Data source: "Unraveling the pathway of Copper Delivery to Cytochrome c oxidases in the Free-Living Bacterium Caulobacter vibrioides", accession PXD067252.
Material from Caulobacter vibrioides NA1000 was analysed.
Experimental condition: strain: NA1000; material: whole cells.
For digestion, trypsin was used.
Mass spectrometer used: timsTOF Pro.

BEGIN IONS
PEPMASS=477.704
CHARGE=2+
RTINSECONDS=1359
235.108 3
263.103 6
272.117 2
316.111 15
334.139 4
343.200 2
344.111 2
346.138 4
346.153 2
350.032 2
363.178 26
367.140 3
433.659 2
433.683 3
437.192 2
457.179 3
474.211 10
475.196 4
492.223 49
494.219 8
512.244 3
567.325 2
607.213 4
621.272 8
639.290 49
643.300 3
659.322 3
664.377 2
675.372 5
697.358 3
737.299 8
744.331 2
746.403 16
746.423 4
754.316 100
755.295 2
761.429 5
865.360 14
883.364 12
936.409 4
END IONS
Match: AEDFEGMR
Estimated probability: 99%
Theoretical neutral mass: 953.3913 Da
Explained intensity: 77%
Bonds covered: 5 of 7
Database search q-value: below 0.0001
Species: Caulobacter vibrioides
Precursor neutral mass: 953.393 Da
Order taken from the database: G6-R8
Assigned peaks: 235.108 [int(DF-CO)] | 263.103 [int(DF)] | 316.111 [b3] | 334.139 [int(FEG)] | 346.153 [y3-NH3] | 363.178 [y3] | 474.211 [y4-H2O] | 475.196 [y4-NH3] | 492.223 [y4] | 621.272 [y5-H2O] | 639.290 [y5] | 737.299 [y6-NH3] | 754.316 [y6] | 865.360 [y7-H2O] | 883.364 [y7]